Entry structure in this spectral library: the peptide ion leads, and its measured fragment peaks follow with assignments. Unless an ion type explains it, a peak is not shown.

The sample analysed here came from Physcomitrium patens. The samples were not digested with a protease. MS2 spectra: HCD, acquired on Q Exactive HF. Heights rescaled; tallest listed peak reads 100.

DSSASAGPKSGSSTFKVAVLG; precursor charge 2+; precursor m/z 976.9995
171.113	8	y2-18
270.181	10	y3-18
272.088	8	b3-18
343.125	15	b4-18
398.276	24	internal KVAV
430.158	9	b5-18
501.195	11	b6-18
576.227	8	b7
748.356	14	b16(2+)
788.885	31	b17-18(2+)
797.890	97	b17(2+)
824.403	9	b18-18(2+)
833.409	100	b18(2+)
874.438	9	b19-17(2+)
882.943	71	b19(2+)
888.403	9	b10
939.485	56	b20(2+)
967.994	11	parent-18(2+)
1202.531	10	b14-18
1220.542	26	b14
1349.600	11	b15-18
1359.765	13	y14-18
1367.609	74	b15
1377.772	9	y14
1434.795	13	y15
1495.704	23	b16
Confidence: 0.99

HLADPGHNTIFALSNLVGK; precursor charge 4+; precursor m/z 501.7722
202.082	10	internal SN
204.134	28	y2
223.155	10	a2
228.135	4	internal NL
251.151	27	b2
303.203	25	y3
315.167	22	internal LSN
327.203	6	internal NLV
364.678	6	b7(2+)
365.727	5	y7(2+)
414.235	6	internal SNLV
416.287	13	y4
421.699	15	b8(2+)
428.251	5	internal LSNL
437.215	65	b4
463.218	39	b9-18(2+)
472.223	94	b9(2+)
507.231	6	internal PGHNT
513.306	4	y5-17
519.760	36	b10-18(2+)
528.765	72	b10(2+)
530.330	24	y5
599.352	4	y6-18
600.337	6	y6-17
602.300	68	b11(2+)
617.362	100	y6
620.316	6	internal PGHNTI
628.813	4	b12-18(2+)
637.818	54	b12(2+)
694.359	4	b13(2+)
694.861	5	b13(2+)+i
712.435	4	y7-18
713.425	4	y7-17
728.871	6	b14-18(2+)
730.446	35	y7
783.474	4	y8-18
801.483	23	y8
948.550	13	y9
1056.523	6	b10
Confidence: 0.99